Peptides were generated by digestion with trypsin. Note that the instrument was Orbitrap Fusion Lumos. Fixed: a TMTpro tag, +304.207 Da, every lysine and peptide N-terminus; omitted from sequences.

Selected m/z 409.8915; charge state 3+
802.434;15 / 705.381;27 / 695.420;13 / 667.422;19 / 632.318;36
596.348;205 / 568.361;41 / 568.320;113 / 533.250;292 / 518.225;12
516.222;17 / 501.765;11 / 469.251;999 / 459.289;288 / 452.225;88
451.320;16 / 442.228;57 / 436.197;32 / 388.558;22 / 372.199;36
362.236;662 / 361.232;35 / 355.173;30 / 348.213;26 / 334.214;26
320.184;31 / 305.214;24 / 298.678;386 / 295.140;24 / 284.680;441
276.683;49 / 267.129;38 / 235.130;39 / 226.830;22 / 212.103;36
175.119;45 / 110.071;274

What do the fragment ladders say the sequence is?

The precursor ion (m/z 409.8915, charge 3+) has a neutral mass of 1226.653 Da.

For the y series, read from the C-terminus and start from water plus a proton (19.018):
y1 175.119: +156.101 = R
y3 436.197: +261.078 = a gap (could be M(+15.99) + N, in either order)
y4 533.250: +97.053 = P
y5 632.318: +99.068 = V
Subtract the last y ion from the whole peptide (MH+): 595.34 = a gap (could be Q + Y, after taking off the terminal +304.21, in either order)

b series from the N-terminal end, starting value H+ (1.007):
b1 362.236: +361.229 = G with the terminal +304.21
b2 459.289: +97.053 = P
b3 596.348: +137.059 = H
b4 695.420: +99.072 = V

Together the steps give GPHVP[261.078]R, with each open stretch written as its mass.

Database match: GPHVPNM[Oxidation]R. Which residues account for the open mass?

261.078: NM[Oxidation], 261.078 by calculation
The peptide's calculated mass is 1226.651 Da.

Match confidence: 99%
Labelled peaks:
110.07 imm H
175.12 y1
212.10 internal PN
235.13 y4-CH4SO++
267.13 y4++
298.68 b3++
305.21 intact tag
348.21 b4++
362.24 b1
372.20 y3-CH4SO
388.56 precursor-CH4SO+++
436.20 y3
459.29 b2
469.25 y4-CH4SO
516.22 y4-NH3
533.25 y4
568.32 y5-CH4SO
596.35 b3
632.32 y5
667.42 a4
695.42 b4
705.38 y6-CH4SO
802.43 y7-CH4SO